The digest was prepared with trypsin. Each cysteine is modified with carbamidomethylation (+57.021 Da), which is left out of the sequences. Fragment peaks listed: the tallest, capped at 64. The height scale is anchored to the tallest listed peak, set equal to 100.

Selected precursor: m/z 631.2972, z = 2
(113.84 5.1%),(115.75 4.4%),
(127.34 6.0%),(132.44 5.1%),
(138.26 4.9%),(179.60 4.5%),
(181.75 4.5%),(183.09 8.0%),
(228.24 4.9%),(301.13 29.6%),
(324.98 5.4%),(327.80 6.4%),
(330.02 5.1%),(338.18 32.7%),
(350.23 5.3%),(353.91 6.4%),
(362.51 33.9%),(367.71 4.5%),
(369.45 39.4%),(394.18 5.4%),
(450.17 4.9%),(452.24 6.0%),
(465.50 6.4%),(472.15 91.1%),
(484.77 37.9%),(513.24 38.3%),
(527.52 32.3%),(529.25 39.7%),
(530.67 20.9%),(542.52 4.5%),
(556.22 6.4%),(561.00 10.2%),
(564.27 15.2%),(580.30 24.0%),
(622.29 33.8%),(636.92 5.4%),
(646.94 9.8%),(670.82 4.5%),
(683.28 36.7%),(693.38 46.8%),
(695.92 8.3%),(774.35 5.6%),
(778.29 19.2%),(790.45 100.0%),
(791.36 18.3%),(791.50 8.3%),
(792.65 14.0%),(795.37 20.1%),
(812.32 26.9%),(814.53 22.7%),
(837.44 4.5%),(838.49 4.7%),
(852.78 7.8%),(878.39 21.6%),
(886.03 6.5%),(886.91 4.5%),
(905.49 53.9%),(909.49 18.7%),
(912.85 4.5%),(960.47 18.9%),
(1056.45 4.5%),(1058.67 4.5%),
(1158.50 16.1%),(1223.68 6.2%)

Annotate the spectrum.
338.18 [y2]; 472.15 [b3]; 580.30 [y4]; 622.29 [p-H2O++]; 790.45 [y6]; 795.37 [b6]

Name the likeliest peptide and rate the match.
LY[Phospho]DPLLEYR [very likely]